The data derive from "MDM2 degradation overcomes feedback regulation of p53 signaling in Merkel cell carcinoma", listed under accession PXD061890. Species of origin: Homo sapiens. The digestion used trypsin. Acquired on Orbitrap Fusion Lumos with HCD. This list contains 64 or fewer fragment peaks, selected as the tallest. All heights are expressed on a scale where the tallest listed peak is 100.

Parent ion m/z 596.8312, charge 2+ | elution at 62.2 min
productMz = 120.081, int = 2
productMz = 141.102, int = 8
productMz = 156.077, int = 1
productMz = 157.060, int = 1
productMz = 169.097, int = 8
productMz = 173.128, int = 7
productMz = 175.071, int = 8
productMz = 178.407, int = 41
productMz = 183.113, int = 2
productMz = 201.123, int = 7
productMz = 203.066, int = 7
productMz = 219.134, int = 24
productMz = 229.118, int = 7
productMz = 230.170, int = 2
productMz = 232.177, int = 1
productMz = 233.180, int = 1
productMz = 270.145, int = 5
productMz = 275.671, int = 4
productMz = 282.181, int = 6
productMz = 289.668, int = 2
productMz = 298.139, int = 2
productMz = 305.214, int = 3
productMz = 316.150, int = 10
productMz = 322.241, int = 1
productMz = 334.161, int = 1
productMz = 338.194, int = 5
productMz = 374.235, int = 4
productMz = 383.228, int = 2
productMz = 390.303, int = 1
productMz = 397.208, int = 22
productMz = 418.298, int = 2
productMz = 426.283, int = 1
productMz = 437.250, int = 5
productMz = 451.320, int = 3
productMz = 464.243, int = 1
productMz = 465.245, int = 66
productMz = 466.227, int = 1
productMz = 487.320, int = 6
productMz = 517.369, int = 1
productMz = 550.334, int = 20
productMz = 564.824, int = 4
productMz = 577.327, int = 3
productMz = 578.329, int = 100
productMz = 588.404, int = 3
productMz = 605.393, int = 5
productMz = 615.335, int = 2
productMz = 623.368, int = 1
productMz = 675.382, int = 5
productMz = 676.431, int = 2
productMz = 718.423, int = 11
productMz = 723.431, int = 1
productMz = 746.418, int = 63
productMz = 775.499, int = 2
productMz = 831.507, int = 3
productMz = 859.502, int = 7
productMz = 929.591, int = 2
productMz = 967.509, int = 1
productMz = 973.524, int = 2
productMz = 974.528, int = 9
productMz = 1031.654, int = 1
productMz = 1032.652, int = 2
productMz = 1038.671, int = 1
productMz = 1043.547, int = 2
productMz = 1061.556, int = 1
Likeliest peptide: (tmtpro)-C(cam)IPALDSL
Estimated probability: 0.99
Runners-up: none
PTMs: a TMTpro tag on the N-terminus and carbamidomethylation on C1
Calculated monoisotopic mass: 1191.6494 Da
Error: -1.3 ppm
Intensity explained: 75%
Bond coverage: 7 of 7
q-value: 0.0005
Protein match: 60 kDa heat shock protein, mitochondrial (HSPD1, P10809)
Position in protein: 447-454
Species: Homo sapiens
Order taken from the database: none
Peaks accounted for:
productMz = 120.081, int = 2, ion = n/a
productMz = 141.102, int = 8, ion = int. PA-CO
productMz = 156.077, int = 1, ion = n/a
productMz = 157.060, int = 1, ion = n/a
productMz = 169.097, int = 8, ion = int. PA
productMz = 173.128, int = 7, ion = n/a
productMz = 175.071, int = 8, ion = int. DS-CO
productMz = 178.407, int = 41, ion = n/a
productMz = 183.113, int = 2, ion = n/a
productMz = 201.123, int = 7, ion = y2-H2O
productMz = 203.066, int = 7, ion = int. DS
productMz = 219.134, int = 24, ion = y2
productMz = 229.118, int = 7, ion = int. LD
productMz = 230.170, int = 2, ion = n/a
productMz = 232.177, int = 1, ion = n/a
productMz = 233.180, int = 1, ion = n/a
productMz = 270.145, int = 5, ion = n/a
productMz = 275.671, int = 4, ion = n/a
productMz = 282.181, int = 6, ion = int. IPA
productMz = 289.668, int = 2, ion = n/a
productMz = 298.139, int = 2, ion = n/a
productMz = 305.214, int = 3, ion = cleaved tag
productMz = 316.150, int = 10, ion = y3-H2O
productMz = 322.241, int = 1, ion = n/a
productMz = 334.161, int = 1, ion = y3
productMz = 338.194, int = 5, ion = n/a
productMz = 374.235, int = 4, ion = n/a
productMz = 383.228, int = 2, ion = n/a
productMz = 390.303, int = 1, ion = n/a
productMz = 397.208, int = 22, ion = int. PALD
productMz = 418.298, int = 2, ion = n/a
productMz = 426.283, int = 1, ion = n/a
productMz = 437.250, int = 5, ion = a1
productMz = 451.320, int = 3, ion = n/a
productMz = 464.243, int = 1, ion = n/a
productMz = 465.245, int = 66, ion = b1
productMz = 466.227, int = 1, ion = n/a
productMz = 487.320, int = 6, ion = n/a
productMz = 517.369, int = 1, ion = n/a
productMz = 550.334, int = 20, ion = a2
productMz = 564.824, int = 4, ion = n/a
productMz = 577.327, int = 3, ion = n/a
productMz = 578.329, int = 100, ion = b2
productMz = 588.404, int = 3, ion = n/a
productMz = 605.393, int = 5, ion = n/a
productMz = 615.335, int = 2, ion = y6
productMz = 623.368, int = 1, ion = n/a
productMz = 675.382, int = 5, ion = b3
productMz = 676.431, int = 2, ion = n/a
productMz = 718.423, int = 11, ion = a4
productMz = 723.431, int = 1, ion = n/a
productMz = 746.418, int = 63, ion = b4
productMz = 775.499, int = 2, ion = n/a
productMz = 831.507, int = 3, ion = a5
productMz = 859.502, int = 7, ion = b5
productMz = 929.591, int = 2, ion = n/a
productMz = 967.509, int = 1, ion = n/a
productMz = 973.524, int = 2, ion = n/a
productMz = 974.528, int = 9, ion = b6
productMz = 1031.654, int = 1, ion = n/a
productMz = 1032.652, int = 2, ion = n/a
productMz = 1038.671, int = 1, ion = n/a
productMz = 1043.547, int = 2, ion = b7-H2O
productMz = 1061.556, int = 1, ion = b7